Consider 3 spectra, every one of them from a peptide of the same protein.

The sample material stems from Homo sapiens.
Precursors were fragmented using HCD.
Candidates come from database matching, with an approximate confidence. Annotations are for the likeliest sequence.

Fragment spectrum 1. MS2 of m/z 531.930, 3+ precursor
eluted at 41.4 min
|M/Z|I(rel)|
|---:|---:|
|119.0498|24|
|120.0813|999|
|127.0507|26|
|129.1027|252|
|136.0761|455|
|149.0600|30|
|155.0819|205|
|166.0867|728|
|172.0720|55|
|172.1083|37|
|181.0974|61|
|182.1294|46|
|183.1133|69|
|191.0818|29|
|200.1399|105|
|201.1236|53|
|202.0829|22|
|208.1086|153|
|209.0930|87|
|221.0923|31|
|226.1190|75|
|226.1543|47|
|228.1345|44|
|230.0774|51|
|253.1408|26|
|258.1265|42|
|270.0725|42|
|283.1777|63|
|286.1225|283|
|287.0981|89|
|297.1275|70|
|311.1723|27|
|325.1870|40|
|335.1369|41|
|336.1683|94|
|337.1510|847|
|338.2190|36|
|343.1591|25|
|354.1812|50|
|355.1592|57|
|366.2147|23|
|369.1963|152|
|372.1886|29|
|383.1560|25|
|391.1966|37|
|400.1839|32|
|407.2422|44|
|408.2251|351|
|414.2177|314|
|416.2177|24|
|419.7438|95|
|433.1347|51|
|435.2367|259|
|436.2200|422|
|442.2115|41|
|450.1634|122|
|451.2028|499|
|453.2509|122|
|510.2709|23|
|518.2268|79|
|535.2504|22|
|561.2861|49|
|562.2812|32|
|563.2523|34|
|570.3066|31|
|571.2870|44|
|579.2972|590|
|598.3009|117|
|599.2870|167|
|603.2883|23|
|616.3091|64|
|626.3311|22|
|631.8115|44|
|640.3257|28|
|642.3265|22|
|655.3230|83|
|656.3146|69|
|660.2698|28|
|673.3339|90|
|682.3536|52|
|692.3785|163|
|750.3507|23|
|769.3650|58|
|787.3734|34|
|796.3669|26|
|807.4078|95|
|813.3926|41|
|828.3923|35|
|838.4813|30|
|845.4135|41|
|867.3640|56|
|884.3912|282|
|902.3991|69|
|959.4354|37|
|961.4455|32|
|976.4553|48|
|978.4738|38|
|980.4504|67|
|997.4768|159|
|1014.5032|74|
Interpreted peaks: {"y1": 166.09, "y2": 297.13, "y4": 451.20, "y5": 579.30, "y6": 692.38, "y7": 807.41, "y9": 978.47, "b2": 226.12, "b3": 354.18, "b4": 453.25, "b5": 616.31, "b6": 673.33, "b7": 787.37, "b8": 902.40, "y9-NH3": 961.45, "b2-H2O": 208.11, "b2-NH3": 209.09, "b3-H2O": 336.17, "b3-NH3": 337.15, "b4-H2O": 435.24, "b4-NH3": 436.22, "b5-H2O": 598.30, "b5-NH3": 599.29, "b6-H2O": 655.32, "b7-H2O": 769.37, "b8-H2O": 884.39, "b9-H2O": 997.48, "b12-H2O 2+": 640.33, "int(PG)": 155.08, "int(GN)": 172.07, "int(QV-CO)": 200.14, "int(ND-CO)": 202.08, "int(YG)": 221.09, "int(KP)": 226.15, "int(QV)": 228.13, "int(ND)": 230.08, "int(KPG)": 283.18, "int(PGM)": 286.12, "int(GND)": 287.10, "int(PQV)": 325.19, "int(YGN)": 335.14, "int(NDI)": 343.16, "int(QVY)": 391.20, "int(GNDI)": 400.18, "int(KPGM)": 414.22, "int(YGND)": 450.16, "imm. F": 120.08, "imm. Y": 136.08}
Sequence: QPQVYGNDIKPGMF
Assignment confidence: near certain, 99%
Other possibilities: -

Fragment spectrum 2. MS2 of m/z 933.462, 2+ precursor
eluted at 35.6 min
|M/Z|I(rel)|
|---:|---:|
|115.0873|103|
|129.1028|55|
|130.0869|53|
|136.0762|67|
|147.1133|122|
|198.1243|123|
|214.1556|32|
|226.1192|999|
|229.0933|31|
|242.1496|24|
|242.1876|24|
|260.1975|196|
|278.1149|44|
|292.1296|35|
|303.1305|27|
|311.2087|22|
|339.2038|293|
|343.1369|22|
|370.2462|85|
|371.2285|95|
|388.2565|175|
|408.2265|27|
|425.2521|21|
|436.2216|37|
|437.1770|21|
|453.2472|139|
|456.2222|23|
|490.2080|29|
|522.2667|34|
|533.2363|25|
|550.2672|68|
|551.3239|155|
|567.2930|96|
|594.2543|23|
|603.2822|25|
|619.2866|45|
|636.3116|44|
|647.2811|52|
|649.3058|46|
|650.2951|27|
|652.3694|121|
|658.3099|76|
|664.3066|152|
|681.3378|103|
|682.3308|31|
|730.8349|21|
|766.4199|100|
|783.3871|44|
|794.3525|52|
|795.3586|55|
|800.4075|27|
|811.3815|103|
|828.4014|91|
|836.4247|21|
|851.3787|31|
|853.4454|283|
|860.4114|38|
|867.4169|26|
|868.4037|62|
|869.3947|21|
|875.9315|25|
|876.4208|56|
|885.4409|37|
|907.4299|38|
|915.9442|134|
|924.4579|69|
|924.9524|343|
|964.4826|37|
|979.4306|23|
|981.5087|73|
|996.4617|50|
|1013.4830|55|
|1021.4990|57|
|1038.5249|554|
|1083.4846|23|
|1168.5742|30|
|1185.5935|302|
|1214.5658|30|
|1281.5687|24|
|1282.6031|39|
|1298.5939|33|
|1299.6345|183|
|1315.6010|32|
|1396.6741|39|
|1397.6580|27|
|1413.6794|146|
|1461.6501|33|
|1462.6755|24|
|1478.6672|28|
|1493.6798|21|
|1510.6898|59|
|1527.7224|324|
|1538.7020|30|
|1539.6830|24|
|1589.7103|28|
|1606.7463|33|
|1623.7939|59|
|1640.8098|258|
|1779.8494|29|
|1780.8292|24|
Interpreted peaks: {"y1": 147.11, "y2": 260.20, "y3": 388.26, "y4": 551.32, "y5": 652.37, "y7": 853.45, "y8": 981.51, "y9": 1038.52, "y10": 1185.59, "y11": 1299.63, "y12": 1413.68, "y13": 1527.72, "y14": 1640.81, "b2": 226.12, "b3": 339.20, "b4": 453.25, "b5": 567.29, "b6": 681.34, "b7": 828.40, "b9": 1013.48, "b11": 1214.57, "b12": 1315.60, "b13": 1478.67, "y1-H2O": 129.10, "y1-NH3": 130.09, "y2-H2O": 242.19, "y3-H2O": 370.25, "y3-NH3": 371.23, "y7-NH3": 836.42, "y8-NH3": 964.48, "y9-NH3": 1021.50, "y10-NH3": 1168.57, "y11-NH3": 1282.60, "y13-NH3": 1510.69, "y14-NH3": 1623.79, "y15-H2O 2+": 875.93, "y15-NH3 2+": 876.42, "b4-NH3": 436.22, "b5-NH3": 550.27, "b6-NH3": 664.31, "b7-NH3": 811.38, "b8-H2O": 867.42, "b8-NH3": 868.40, "b9-NH3": 996.46, "b10-NH3": 1083.48, "b13-NH3": 1461.65, "b14-NH3": 1589.71, "a2": 198.12, "a3": 311.21, "a4": 425.25, "a7": 800.41, "prec-H2O 2+": 924.46, "prec-NH3 2+": 924.95, "int(QI-CO)": 214.16, "int(NN)": 229.09, "int(QI)": 242.15, "int(YQ)": 292.13, "int(SNT)": 303.13, "int(NNN)": 343.14, "int(INNN)": 456.22, "int(NNNF)": 490.21, "imm. Y": 136.08}
Sequence: PQINNNFGQSNTYQLK
Assignment confidence: near certain, 99%
Other possibilities: -

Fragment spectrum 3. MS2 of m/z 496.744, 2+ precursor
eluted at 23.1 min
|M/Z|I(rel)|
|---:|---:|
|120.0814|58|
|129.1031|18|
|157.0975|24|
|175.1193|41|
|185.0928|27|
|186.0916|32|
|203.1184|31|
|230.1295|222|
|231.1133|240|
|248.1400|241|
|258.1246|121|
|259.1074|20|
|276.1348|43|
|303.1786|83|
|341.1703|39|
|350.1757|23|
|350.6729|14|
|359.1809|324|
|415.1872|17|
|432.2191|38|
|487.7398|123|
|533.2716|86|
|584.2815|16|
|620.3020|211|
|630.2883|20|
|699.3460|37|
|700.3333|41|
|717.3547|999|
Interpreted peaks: {"y1": 175.12, "y2": 303.18, "y3": 432.22, "y4": 533.27, "y5": 620.30, "y6": 717.35, "y6 2+": 359.18, "b2": 276.13, "y6-H2O": 699.35, "y6-NH3": 700.33, "y6-H2O 2+": 350.18, "b2-H2O": 258.12, "b2-NH3": 259.11, "a2": 248.14, "prec-H2O 2+": 487.74, "int(PS-CO)": 157.10, "int(PS)": 185.09, "imm. F": 120.08}
Sequence: QFPSTEQR
Assignment confidence: near certain, 99%
Other possibilities: -

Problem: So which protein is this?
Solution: Transmembrane protease serine 11A (TMPRSS11A, Q6ZMR5).

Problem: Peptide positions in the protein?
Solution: PQINNNFGQSNTYQLK (60-75), QFPSTEQR (122-129), QPQVYGNDIKPGMF (339-352).

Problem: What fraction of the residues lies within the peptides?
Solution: 38 of 418 residues, which is 9%.